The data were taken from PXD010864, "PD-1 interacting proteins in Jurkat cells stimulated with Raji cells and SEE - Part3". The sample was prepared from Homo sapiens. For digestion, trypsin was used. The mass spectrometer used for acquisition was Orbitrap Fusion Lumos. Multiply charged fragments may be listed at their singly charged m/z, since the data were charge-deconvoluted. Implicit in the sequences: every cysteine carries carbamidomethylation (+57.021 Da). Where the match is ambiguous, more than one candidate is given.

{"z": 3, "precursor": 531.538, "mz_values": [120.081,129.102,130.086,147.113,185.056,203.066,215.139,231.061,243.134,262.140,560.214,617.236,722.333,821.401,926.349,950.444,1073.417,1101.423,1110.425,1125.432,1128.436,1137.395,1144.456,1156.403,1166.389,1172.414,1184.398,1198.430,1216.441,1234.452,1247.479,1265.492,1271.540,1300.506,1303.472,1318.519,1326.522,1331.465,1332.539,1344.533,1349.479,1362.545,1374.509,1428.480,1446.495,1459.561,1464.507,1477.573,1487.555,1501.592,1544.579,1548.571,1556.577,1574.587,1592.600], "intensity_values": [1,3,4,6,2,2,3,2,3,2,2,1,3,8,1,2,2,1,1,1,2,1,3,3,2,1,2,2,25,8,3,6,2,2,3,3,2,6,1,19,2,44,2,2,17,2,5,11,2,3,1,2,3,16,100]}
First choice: not identified